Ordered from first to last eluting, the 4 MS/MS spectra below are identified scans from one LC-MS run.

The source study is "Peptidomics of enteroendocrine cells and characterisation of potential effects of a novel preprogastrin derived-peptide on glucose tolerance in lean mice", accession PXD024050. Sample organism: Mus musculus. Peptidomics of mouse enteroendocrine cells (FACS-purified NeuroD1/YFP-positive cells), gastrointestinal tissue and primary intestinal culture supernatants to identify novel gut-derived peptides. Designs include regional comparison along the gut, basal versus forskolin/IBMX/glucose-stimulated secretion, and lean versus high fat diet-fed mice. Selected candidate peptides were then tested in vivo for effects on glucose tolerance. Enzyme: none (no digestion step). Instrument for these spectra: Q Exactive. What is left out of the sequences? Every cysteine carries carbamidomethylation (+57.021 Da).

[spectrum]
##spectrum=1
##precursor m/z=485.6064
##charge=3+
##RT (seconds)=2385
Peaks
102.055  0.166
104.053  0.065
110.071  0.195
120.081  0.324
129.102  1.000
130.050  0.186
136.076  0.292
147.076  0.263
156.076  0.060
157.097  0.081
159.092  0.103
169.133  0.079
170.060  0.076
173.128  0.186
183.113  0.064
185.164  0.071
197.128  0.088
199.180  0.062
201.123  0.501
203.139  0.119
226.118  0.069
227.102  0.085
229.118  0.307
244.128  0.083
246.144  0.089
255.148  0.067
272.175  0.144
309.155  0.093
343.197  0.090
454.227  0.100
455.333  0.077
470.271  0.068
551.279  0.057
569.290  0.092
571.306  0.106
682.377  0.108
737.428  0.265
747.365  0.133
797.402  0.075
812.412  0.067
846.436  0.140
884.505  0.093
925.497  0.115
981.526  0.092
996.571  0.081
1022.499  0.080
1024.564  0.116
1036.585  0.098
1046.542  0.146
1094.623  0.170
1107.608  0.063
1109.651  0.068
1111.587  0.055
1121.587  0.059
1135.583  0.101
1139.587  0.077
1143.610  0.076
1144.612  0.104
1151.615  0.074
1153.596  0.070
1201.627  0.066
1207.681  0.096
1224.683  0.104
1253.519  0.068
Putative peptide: VEVKDPEDKVILA, 0.90
Elemental formula: C65H111N15O22
Mass error: -3.7 ppm
Share of listed intensity explained: 19%
Precursor neutral mass: 1453.797 Da
Fragment matches:
m/z 201.12: a2
m/z 229.12: b2
m/z 102.06: imm E
m/z 203.14: y2
m/z 571.31: b5
m/z 884.51: y8
m/z 981.53: y9-H2O
m/z 1139.59: b10
m/z 797.40: b7
m/z 1121.59: b10-H2O

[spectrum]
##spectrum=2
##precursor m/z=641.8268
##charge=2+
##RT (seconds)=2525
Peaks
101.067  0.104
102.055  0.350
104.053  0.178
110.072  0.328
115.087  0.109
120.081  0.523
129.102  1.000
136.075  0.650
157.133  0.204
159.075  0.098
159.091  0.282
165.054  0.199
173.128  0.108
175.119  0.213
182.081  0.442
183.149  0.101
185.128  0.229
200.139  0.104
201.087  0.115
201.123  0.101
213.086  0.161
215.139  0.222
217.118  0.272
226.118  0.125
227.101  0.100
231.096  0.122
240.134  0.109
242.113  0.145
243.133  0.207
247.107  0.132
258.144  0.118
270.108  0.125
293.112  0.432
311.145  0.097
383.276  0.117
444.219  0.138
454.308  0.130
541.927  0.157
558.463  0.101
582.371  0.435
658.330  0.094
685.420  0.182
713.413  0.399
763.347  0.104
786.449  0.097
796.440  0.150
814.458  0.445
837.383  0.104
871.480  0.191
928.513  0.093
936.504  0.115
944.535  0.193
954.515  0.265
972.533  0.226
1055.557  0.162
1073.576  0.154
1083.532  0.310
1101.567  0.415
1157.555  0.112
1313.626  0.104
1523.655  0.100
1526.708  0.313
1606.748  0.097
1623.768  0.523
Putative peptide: RILAQMTGTEY, 0.99
Elemental formula: C55H91N15O18S
Mass error: +0.3 ppm
Share of listed intensity explained: 38%
Precursor neutral mass: 1281.639 Da
Fragment matches:
m/z 136.08: imm Y
m/z 814.46: b7
m/z 182.08: y1
m/z 582.37: b5
m/z 293.11: y2-H2O
m/z 1101.57: b10
m/z 713.41: b6
m/z 102.06: imm E
m/z 954.52: b9-H2O
m/z 972.53: b9
m/z 944.54: a9
m/z 871.48: b8
m/z 685.42: a6
m/z 104.05: imm M
m/z 1073.58: a10
m/z 454.31: b4
m/z 383.28: b3

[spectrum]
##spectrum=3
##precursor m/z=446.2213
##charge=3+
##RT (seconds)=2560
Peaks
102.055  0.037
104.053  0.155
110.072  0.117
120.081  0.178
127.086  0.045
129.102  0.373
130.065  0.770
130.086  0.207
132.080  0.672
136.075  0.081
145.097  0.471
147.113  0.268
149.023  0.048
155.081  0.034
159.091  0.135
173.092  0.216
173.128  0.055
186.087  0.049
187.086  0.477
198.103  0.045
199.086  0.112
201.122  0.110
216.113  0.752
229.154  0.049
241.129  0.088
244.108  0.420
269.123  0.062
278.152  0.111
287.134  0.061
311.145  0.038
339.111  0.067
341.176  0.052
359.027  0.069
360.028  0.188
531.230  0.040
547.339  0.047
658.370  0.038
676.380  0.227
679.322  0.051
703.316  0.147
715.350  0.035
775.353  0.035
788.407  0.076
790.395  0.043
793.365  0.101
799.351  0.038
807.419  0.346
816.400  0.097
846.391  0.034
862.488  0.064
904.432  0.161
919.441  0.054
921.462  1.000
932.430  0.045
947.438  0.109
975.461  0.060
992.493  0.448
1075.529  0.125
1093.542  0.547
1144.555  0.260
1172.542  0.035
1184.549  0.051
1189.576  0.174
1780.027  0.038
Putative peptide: GWTANMERIMK, 0.99
Elemental formula: C57H93N17O16S2
Mass error: -0.5 ppm
Share of listed intensity explained: 57%
Precursor neutral mass: 1335.642 Da
Fragment matches:
m/z 921.46: y7
m/z 216.11: a2
m/z 1093.54: y9
m/z 145.10: internal TA-CO
m/z 992.49: y8
m/z 244.11: b2
m/z 129.10: y1-H2O
m/z 807.42: y6
m/z 147.11: y1
m/z 676.38: y5
m/z 173.09: internal TA
m/z 130.09: y1-NH3
m/z 904.43: y7-NH3
m/z 104.05: imm M
m/z 159.09: imm W
m/z 1075.53: y9-H2O
m/z 278.15: y2
m/z 269.12: internal TAN-H2O
m/z 287.13: internal TAN
m/z 186.09: internal AN
m/z 547.34: y4
m/z 790.40: y6-NH3
m/z 531.23: internal NMER
m/z 658.37: y5-H2O
m/z 102.06: imm E
m/z 155.08: internal TA-H2O

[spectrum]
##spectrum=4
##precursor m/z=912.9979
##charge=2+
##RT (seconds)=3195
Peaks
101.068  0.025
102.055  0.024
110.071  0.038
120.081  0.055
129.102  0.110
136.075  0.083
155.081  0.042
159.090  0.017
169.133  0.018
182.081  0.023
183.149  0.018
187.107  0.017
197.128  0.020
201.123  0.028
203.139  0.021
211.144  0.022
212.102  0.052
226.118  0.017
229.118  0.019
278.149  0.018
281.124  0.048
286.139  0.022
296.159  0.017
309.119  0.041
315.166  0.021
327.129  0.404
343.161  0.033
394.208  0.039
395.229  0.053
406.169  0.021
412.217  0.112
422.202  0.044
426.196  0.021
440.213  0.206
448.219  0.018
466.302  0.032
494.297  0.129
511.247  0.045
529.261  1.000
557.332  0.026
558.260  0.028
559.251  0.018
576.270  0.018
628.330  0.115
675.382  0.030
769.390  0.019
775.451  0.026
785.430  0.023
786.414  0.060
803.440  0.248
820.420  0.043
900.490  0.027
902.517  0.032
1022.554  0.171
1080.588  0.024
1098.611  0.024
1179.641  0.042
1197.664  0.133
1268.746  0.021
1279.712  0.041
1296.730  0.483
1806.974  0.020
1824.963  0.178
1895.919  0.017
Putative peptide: KVGINYQPPTVVPGGDLA, 0.90
Elemental formula: C83H133N21O25
Mass error: +1.7 ppm
Share of listed intensity explained: 77%
Precursor neutral mass: 1823.981 Da
Fragment matches:
m/z 529.26: y6
m/z 1296.73: b12
m/z 327.13: internal PGGD
m/z 803.44: b7
m/z 440.21: internal PGGDL
m/z 1022.55: y11
m/z 1197.66: b11
m/z 494.30: internal PPTVV
m/z 628.33: y7
m/z 136.08: imm Y
m/z 786.41: b7-NH3
m/z 395.23: internal PPTV
m/z 212.10: internal PGG
m/z 511.25: y6-H2O
m/z 1179.64: b11-H2O
m/z 155.08: internal PG
m/z 1279.71: b12-NH3
m/z 343.16: internal GGDL
m/z 675.38: b6
m/z 201.12: internal TV
m/z 900.49: b8
m/z 775.45: a7
m/z 1080.59: b10-H2O
m/z 785.43: b7-H2O
m/z 286.14: internal GDL
m/z 211.14: b2-NH3
m/z 406.17: internal NYQ
m/z 203.14: y2
m/z 197.13: internal VP
m/z 229.12: internal DL
m/z 169.13: internal VP-CO
m/z 448.22: internal GINY
m/z 278.15: internal PPT-H2O
m/z 226.12: internal QP
m/z 296.16: internal PPT